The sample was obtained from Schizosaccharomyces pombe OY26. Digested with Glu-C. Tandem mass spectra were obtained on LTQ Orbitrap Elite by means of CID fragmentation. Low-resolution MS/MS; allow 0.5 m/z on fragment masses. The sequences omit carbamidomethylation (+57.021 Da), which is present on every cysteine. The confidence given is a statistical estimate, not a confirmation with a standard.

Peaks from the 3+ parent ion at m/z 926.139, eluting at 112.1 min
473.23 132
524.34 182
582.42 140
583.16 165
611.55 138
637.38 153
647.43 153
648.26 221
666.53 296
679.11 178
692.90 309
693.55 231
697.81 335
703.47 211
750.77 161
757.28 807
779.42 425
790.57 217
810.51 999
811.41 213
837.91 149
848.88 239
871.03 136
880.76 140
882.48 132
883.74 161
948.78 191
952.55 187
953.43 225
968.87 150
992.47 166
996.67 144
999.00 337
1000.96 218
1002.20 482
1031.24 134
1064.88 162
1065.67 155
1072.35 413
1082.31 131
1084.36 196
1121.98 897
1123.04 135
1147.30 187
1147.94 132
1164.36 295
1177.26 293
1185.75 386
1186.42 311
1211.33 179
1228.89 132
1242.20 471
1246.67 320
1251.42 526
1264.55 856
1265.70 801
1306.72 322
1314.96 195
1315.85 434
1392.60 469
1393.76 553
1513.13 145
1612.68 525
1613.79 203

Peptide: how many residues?
Residue count: 27.

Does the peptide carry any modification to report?
No, there is none to report.

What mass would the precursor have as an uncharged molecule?
That works out to 2775.395 Da: (m/z − 1.00728) × 3.

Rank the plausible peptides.
VSALLGRIPSAVGYQPTLATDMGAMQE
Assignment confidence: 99%

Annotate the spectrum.
611.55 b13 2+
648.26 y6-H2O
692.90 b14 2+
757.28 b15 2+
810.51 b8
811.41 b8 13C
953.43 y9
999.00 b20 2+
1121.98 b22 2+
1147.30 y22 2+
1185.75 b24 2+
1242.20 b25-H2O 2+
1251.42 b25 2+
1264.55 y12
1265.70 y12 13C
1392.60 y13
1612.68 y15
1613.79 y15 13C